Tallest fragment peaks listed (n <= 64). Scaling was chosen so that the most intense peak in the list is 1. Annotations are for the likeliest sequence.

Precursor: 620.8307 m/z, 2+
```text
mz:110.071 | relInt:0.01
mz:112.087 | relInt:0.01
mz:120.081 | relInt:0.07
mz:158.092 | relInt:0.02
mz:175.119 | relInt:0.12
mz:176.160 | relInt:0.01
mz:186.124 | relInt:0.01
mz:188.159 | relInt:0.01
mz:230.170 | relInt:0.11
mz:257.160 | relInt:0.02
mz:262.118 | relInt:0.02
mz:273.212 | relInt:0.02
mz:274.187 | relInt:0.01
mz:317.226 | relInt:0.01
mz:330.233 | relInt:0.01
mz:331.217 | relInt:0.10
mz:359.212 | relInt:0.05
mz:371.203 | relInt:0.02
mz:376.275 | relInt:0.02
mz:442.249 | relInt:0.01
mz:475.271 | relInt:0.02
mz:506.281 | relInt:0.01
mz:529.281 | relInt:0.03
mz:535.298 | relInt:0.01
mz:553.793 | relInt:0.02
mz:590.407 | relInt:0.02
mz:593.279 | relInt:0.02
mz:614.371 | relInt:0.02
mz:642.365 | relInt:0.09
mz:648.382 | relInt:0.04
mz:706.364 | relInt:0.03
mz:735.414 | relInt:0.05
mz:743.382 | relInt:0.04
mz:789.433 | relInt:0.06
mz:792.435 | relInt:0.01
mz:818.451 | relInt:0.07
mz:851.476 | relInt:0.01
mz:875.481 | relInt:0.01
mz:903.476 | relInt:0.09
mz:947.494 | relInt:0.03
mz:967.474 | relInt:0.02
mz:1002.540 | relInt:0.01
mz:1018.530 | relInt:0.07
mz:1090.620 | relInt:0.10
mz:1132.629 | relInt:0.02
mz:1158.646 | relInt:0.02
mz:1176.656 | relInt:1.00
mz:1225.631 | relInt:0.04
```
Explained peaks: y1 at 175.119; whole tag at 230.170; a1 at 331.217; b6-CH4SO at 903.476; b4-CH4SO at 642.365; y7-CH4SO at 818.451; F immonium at 120.081; b5-CH4SO at 789.433; b1 at 359.212; y6 at 735.414; y5 at 648.382; b3-CH4SO at 529.281; b4 at 706.364; y2-NH3 at 257.160; b3 at 593.279; y1-NH3 at 158.092; b6 at 967.474; y3-NH3 at 371.203; b7-CH4SO at 1002.540; y2 at 274.187; y4 at 535.298; R-NH3 immonium at 112.087; b2-CH4SO at 442.249
Top hit: [+229.1629]-EM[+15.9949]SLFNVR (99%)
Mods: a TMT 6/10/11-plex tag on the N-terminus and oxidation on M2 | Precursor error: -1.3 ppm | Bonds covered: 6 of 7 | Protein: UPF0354 protein SAV1743 (SAV1743, Q99TC1) | Protein positions: 147-154 | Measured neutral mass: 1239.647 Da

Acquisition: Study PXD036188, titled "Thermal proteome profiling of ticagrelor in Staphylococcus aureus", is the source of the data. Derived from Staphylococcus aureus. Two-dimensional thermal proteome profiling (temperature and ticagrelor concentration) was used to find proteins whose stability or abundance changes when Staphylococcus aureus lysate or live cells are exposed to the antiplatelet drug ticagrelor. This was part of a study of drug combinations in Gram-positive bacteria, where ticagrelor synergised with cationic antibiotics. Conditions of this sample: tmt mix: ticagrelor doses and temperatures (2D thermal proteome profiling). Digested with trypsin. MS/MS acquired on Q Exactive.